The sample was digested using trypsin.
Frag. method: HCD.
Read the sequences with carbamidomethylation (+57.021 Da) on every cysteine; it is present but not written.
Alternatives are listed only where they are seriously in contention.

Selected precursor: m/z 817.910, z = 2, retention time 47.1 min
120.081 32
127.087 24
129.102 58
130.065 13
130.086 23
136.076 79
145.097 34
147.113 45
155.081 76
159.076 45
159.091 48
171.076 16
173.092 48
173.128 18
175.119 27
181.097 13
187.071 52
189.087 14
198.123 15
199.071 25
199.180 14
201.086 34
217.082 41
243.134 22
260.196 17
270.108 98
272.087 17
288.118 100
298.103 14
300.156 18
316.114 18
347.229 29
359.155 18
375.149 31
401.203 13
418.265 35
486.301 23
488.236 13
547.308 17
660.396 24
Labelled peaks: y1 +K = 147.11; y2 +L = 260.20; y3 +S = 347.23; y4 +A = 418.27; y5 +E = 547.31; y6 +L = 660.40; b2 +AT = 173.09; b3 +D = 288.12; b4 +A = 359.16; y1-H2O = 129.10; y1-NH3 = 130.09; b2-H2O = 155.08; b3-H2O = 270.11; a2 = 145.10; internal-AS = 159.08; internal-ST-H2O = 171.08; internal-DA = 187.07; internal-ST = 189.09; internal-TD-H2O = 199.07; internal-AE = 201.09; internal-TD = 217.08; internal-LE = 243.13; internal-DAE-H2O = 298.10; internal-DAI = 300.16; internal-DAE = 316.11; internal-STDA = 375.15; internal-TDAI = 401.20
Hits:
1. ATDAESTDAILEASLK	99%
Modifications: none
Monoisotopic mass: 1633.8047 Da
Matched intensity: 74%
Residues whose order the peaks leave open: A1-T2, E5-I10